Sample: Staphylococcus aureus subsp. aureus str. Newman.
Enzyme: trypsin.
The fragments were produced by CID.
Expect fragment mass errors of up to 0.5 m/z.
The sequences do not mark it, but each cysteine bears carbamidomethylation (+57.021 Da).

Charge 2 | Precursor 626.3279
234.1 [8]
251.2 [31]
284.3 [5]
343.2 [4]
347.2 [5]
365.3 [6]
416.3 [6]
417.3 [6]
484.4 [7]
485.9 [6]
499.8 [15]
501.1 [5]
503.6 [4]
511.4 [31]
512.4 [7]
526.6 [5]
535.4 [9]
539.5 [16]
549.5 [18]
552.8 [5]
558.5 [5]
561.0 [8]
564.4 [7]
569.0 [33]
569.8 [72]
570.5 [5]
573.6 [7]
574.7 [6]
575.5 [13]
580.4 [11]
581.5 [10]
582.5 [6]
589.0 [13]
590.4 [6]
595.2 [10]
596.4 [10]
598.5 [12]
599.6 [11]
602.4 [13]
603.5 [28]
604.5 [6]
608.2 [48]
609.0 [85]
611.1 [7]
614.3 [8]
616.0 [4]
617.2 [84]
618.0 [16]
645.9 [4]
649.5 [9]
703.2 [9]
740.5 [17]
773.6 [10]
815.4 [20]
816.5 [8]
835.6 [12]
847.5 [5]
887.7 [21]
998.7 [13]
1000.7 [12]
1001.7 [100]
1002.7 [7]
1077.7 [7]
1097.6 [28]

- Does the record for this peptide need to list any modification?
  Yes, it is modified: a heavy SILAC label on K9.

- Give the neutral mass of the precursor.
  1250.641 Da, i.e. (m/z − 1.00728) × 2.

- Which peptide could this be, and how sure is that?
  LHNFHWYVK[+8.0142]
P(correct): 99%

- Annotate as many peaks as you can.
  251.2 is b2 | 347.2 is b3-H2O | 365.3 is b3 | 417.3 is y3 | 484.4 is a4 | 499.8 is b7++ | 549.5 is b8++ | 569.8 is y8++ | 603.5 is y4 | 604.5 is y4 isotope | 617.2 is prec-H2O++ | 649.5 is b5 | 740.5 is y5 | 835.6 is b6 | 887.7 is y6 | 998.7 is b7 | 1001.7 is y7 | 1002.7 is y7 isotope | 1097.6 is b8

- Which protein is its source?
  Ferritin/DPS domain-containing protein (NWMN_2043, A0A0H3KI14), residues 25 to 33.